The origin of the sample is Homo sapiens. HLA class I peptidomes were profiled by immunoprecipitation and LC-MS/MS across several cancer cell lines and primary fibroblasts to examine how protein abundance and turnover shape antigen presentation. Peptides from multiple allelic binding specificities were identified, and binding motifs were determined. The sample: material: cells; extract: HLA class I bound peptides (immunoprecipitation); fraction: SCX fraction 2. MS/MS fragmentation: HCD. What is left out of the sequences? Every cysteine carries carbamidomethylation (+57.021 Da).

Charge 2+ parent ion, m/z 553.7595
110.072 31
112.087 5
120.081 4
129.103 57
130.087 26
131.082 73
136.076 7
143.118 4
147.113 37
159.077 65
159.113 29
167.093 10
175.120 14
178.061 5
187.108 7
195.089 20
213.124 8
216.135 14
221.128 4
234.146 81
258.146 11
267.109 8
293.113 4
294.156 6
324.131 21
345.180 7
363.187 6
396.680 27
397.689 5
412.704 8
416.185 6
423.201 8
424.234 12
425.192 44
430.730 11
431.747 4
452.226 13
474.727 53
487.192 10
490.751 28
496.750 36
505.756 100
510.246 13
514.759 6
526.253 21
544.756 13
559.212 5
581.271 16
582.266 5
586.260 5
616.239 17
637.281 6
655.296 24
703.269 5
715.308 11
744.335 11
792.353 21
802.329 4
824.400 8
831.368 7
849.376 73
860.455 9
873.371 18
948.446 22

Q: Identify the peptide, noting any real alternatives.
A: SAVGHEYQ(+0.98)SK (near certain)

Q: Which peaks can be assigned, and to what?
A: y1 +K = 147.113, y2 +S = 234.146, y3 +Q(+0.98) = 363.187, y4 +Y = 526.253, y5 +E = 655.296, y6 +H = 792.353, y6++ = 396.680, y7 +G = 849.376, y7++ = 425.192, y8 +V = 948.446, y8++ = 474.727, y9++ +A = 510.246, b2 +SA = 159.077, b3 +V = 258.146, b5 +GH = 452.226, b6 +E = 581.271, b7 +Y = 744.335, b8 +Q(+0.98) = 873.371, y1-H2O = 129.103, y1-NH3 = 130.087, y2-H2O = 216.135, y3-H2O = 345.180, y5-H2O = 637.281, y7-H2O = 831.368, y7-H2O++ = 416.185, a2 = 131.082, a5 = 424.234, p-H2O++ = 544.756, GH-CO internal = 167.093, GH internal = 195.089, HE internal = 267.109, EY internal = 293.113, VGH internal = 294.156, GHE internal = 324.131, VGHE internal = 423.201, GHEY internal = 487.192, immonium H = 110.072, immonium Y = 136.076

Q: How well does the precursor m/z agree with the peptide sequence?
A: Compared with the calculated m/z (553.7593), the error amounts to +0.4 ppm.